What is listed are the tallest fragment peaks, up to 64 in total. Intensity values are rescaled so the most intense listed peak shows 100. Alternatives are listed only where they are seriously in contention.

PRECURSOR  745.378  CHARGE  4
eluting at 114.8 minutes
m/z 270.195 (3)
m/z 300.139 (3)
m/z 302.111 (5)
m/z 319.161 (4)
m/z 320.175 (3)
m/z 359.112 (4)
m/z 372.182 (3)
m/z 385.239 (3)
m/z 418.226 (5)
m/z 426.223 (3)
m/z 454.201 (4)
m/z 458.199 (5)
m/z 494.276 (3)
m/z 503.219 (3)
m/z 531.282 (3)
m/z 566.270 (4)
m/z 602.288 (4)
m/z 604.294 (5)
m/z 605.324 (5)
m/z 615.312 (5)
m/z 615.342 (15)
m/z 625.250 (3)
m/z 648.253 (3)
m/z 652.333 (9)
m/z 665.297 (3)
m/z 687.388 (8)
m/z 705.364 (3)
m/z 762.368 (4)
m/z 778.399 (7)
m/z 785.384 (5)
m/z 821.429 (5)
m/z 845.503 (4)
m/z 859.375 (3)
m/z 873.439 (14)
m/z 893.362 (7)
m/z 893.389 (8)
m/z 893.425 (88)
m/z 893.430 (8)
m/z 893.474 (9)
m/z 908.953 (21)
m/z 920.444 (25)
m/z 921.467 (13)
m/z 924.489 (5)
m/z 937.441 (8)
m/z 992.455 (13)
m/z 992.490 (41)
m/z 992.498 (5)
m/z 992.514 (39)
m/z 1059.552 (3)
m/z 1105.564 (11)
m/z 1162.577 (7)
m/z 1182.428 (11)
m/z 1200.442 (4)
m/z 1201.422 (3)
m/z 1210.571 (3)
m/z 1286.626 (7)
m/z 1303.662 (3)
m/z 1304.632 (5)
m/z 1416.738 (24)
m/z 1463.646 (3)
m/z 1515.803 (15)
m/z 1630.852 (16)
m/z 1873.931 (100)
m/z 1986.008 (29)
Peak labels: 687.388 is y5, 1303.662 is y11, 652.333 is y11++, 1416.738 is y12 +I, 1515.803 is y13 +V, 1630.852 is y14 +D, 873.439 is y15++ +D, 908.953 is y16++ +A, 1873.931 is y17 +G, 270.195 is b2 +IR, 778.399 is b6, 893.425 is b7 +D, 992.490 is b8 +V, 1105.564 is b9 +I, 1162.577 is b10 +G, 785.384 is y6-NH3, 615.312 is y10-NH3++, 1286.626 is y11-NH3
Best hit: IRVMDYDVIGADDVIGETTIDLENRR
Assignment confidence: 90%
Elemental formula: C126H208N36O45S
Theoretical neutral mass: 2977.4815 Da
Matched intensity: 55%
Backbone bonds with an ion: 12 of 25
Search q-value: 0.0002
Protein match: Myoferlin (D915_000973, A0A4E0RXP6)
Residues: 1121-1146
Residues the ladder does not order: I1-R2, V3-Y6, G16-D21, L22-R26

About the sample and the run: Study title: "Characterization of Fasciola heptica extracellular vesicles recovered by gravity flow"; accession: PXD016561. Sample species: Fasciola hepatica. The digesting enzyme was trypsin.